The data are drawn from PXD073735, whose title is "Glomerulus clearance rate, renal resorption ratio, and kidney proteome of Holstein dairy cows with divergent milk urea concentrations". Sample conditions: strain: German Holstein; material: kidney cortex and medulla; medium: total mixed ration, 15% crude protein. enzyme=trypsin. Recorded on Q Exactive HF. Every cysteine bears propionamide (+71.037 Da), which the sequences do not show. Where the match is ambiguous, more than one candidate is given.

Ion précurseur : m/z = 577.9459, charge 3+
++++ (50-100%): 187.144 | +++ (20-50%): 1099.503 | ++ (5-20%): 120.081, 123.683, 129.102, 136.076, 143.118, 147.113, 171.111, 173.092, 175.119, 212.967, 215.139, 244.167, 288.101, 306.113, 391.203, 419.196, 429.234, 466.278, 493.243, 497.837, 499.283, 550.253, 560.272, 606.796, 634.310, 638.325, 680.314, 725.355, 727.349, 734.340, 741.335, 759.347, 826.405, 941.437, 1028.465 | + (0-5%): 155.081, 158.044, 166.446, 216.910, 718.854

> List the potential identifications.
TLGTM[Oxidation]IASDTSGDYRK, secure

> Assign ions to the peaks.
129.10,y1-H2O
136.08,imm. Y
143.12,int LG-CO
147.11,y1
171.11,int LG
187.14,a2
215.14,b2
244.17,a3
288.10,int GTM[Oxidation]-H2O
306.11,int GTM[Oxidation]
419.20,int LGTM[Oxidation]
466.28,y3
550.25,y10 2+
606.80,y11 2+
638.33,y5
680.31,y12 2+
725.36,y6
727.35,y14-CH4SO 2+
759.35,y14 2+
826.41,y7
941.44,y8
1028.47,y9
1099.50,y10